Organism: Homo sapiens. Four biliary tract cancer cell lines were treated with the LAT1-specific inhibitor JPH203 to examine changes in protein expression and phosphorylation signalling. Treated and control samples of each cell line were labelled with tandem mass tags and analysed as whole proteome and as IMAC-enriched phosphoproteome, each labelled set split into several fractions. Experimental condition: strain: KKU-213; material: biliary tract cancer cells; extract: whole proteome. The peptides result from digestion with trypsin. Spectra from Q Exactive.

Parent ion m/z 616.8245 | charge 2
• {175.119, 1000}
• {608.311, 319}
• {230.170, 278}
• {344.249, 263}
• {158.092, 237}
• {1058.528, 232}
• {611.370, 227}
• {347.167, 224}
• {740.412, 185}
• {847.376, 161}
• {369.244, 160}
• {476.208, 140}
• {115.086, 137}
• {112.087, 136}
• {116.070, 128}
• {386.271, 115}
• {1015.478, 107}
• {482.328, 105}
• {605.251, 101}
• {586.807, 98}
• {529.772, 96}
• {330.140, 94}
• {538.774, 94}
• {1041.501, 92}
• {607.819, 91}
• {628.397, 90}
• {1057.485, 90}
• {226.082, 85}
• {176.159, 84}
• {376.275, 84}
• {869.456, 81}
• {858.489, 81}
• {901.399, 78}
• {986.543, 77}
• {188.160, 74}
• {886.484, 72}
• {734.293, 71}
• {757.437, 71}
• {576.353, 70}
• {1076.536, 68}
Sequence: [TMT6plex]-RLEEEGDR (99%)
Modified residues: a TMT 6/10/11-plex tag on the N-terminus | Explained intensity: 72% | Backbone bonds with an ion: 6 of 7 | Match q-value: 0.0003
Labelled peaks: 112.087 = Imm-R-17 | 158.092 = y1-17 | 175.119 = y1 | 230.170 = cleaved tag | 330.140 = y3-17 | 347.167 = y3 | 386.271 = b1 | 476.208 = y4 | 482.328 = b2-17 | 529.772 = b7^2 | 605.251 = y5 | 607.819 = p-18^2 | 608.311 = p-17^2 | 611.370 = b3-17 | 628.397 = b3 | 734.293 = y6 | 740.412 = b4-17 | 757.437 = b4 | 847.376 = y7 | 858.489 = a5 | 869.456 = b5-17 | 886.484 = b5 | 1041.501 = b7-17 | 1058.528 = b7